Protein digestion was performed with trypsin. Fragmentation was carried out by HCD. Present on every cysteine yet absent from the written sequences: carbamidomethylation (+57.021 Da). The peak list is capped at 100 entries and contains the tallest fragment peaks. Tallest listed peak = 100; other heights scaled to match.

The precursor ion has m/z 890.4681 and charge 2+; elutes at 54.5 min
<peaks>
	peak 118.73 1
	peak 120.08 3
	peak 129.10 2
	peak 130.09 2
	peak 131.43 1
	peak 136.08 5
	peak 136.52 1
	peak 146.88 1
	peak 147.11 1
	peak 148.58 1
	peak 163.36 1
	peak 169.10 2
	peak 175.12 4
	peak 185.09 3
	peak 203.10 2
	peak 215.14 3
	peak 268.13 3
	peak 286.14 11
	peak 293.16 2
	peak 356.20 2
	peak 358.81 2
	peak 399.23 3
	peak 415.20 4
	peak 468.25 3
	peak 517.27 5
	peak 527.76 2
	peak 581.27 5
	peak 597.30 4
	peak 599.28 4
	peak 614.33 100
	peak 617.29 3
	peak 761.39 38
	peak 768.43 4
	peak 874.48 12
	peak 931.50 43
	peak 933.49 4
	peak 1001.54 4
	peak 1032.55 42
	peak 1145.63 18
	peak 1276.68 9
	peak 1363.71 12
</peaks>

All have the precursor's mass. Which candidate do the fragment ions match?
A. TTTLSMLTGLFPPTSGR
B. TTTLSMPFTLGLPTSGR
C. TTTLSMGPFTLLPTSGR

A - TTTLSMLTGLFPPTSGR.

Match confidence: very high, 99%
Fragment matches: 120.08 is imm. F; 175.12 is y1; 185.09 is b2-18; 203.10 is b2; 215.14 is int TL; 286.14 is b3-18; 399.23 is b4-18; 517.27 is y5; 597.30 is y6-17; 614.33 is y6; 617.29 is b6-18; 761.39 is y7; 874.48 is y8; 931.50 is y9; 1001.54 is b10-18; 1032.55 is y10; 1145.63 is y11; 1276.68 is y12; 1363.71 is y13